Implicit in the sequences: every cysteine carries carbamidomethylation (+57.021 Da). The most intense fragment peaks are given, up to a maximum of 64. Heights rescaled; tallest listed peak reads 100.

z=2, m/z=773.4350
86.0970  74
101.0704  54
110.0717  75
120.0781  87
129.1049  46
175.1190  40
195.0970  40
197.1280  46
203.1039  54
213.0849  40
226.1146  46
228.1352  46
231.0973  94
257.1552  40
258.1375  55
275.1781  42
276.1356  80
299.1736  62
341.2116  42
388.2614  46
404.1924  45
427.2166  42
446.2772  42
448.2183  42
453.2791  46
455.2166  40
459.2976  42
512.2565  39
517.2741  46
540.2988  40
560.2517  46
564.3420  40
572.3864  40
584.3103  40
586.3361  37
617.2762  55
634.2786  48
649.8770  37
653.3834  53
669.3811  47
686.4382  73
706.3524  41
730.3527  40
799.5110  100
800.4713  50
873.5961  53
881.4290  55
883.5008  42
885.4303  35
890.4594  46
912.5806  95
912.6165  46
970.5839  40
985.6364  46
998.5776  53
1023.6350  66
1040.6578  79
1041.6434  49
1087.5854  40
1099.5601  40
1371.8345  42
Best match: TEFQQIINLALQK (prob. 99%)
Mods: none
Molecular formula: C70H116N18O21
Precursor mass error: -0.5 ppm
Bonds covered: 9 of 12
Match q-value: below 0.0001
Source protein: LINE-1 type transposase domain-containing protein 1 (L1TD1, Q5T7N2)
Protein positions: 100-112
Residues the ladder does not order: T1-E2, F3-Q4, Q12-K13
Identified fragments:
  275.1781 y2 +QK
  388.2614 y3 +L
  459.2976 y4 +A
  572.3864 y5 +L
  686.4382 y6 +N
  799.5110 y7 +I
  912.5806 y8 +I
  1040.6578 y9 +Q
  231.0973 b2 +TE
  634.2786 b5 +FQQ
  1087.5854 b9
  129.1049 y1-18
  669.3811 y6-17
  1023.6350 y9-17
  649.8770 y11-17^2+
  213.0849 b2-18
  730.3527 b6-17
  203.1039 a2
  299.1736 int. NLA
  86.0970 immonium L/I
  101.0704 immonium Q
  120.0781 immonium F

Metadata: The origin of the sample is Homo sapiens. Tryptic peptides from 4 µg cell lysate, injected onto 2 m monolithic silica C18 capillary column (100 µm i.d.), 8 h gradient at 500 nL/min, TripleTOF 5600. Experimental condition: material: induced pluripotent stem cells; strain: 32R1-P32. Proteolysis was carried out with trypsin. Mass spectrometer: TripleTOF 5600.